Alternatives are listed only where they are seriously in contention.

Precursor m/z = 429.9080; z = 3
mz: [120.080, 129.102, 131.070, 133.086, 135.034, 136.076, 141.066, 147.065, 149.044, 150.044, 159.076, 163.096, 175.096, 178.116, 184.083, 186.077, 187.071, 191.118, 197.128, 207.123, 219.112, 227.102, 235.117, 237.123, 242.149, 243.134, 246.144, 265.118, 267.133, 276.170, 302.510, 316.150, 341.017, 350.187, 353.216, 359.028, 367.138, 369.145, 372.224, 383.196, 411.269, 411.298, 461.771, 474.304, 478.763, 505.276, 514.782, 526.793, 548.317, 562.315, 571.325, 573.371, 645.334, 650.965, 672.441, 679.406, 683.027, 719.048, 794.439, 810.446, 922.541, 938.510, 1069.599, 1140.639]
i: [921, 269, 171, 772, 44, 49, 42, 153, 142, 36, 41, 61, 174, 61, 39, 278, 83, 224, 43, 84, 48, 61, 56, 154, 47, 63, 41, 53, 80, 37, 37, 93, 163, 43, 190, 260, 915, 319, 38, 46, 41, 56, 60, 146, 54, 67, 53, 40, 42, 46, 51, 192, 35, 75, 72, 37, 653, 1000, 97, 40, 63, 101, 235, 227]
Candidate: FAFKDKYKQL
ID confidence: 50%
Also possible: FAFKDKYKQI [50%]
I/L variants: identical fragment masses.
Measured neutral mass: 1286.702 Da
Peak annotations under the best match: 679.406 y5, 794.439 y6, 922.541 y7, 461.771 y7^2, 1069.599 y8, 1140.639 y9, 219.112 b2, 514.782 b8^2, 242.149 y2-H2O, 243.134 y2-NH3, 526.793 y8-NH3^2, 562.315 y9-NH3^2, 191.118 a2, 372.224 int KDK, 548.317 int KYKQ, 120.080 imm. F, 136.076 imm. Y

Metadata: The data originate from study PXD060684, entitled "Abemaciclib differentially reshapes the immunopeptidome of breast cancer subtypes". The biological source of the sample is Homo sapiens. Sample conditions: strain: CAMA-1; material: cell line; health: breast adenocarcinoma (HR+); treatment: abemaciclib. Data were acquired on peptides that had not been treated with a protease. Instrument: LTQ FT.